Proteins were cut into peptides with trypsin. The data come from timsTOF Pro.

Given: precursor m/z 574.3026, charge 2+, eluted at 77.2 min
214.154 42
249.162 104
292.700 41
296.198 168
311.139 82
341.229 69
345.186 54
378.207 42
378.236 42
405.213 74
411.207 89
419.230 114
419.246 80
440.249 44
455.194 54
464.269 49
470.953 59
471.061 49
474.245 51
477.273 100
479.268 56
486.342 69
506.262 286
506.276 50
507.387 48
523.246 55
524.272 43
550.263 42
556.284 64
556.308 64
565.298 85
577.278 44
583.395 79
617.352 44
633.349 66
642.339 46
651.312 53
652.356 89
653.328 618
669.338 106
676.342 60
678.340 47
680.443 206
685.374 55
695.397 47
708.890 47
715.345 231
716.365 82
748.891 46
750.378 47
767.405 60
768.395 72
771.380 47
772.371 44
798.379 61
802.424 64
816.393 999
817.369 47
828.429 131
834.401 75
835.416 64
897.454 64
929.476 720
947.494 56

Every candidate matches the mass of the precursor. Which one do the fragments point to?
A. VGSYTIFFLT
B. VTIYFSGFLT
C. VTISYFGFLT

B - VTIYFSGFLT. How many b and y ions does each candidate match? 1 for A, 5 for B and 3 for C.

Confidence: very high, 98%
Annotated peaks: 524.272 (y5), 834.401 (y7 +YF), 947.494 (y8 +I), 477.273 (b4), 768.395 (b7 +FSG), 419.230 (y4-H2O), 506.262 (y5-H2O), 653.328 (y6-H2O), 816.393 (y7-H2O), 929.476 (y8-H2O), 296.198 (b3-H2O), 750.378 (b7-H2O), 897.454 (b8-H2O), 565.298 (prec-H2O++), 311.139 (internal YF), 405.213 (internal SGFL), 455.194 (internal YFSG)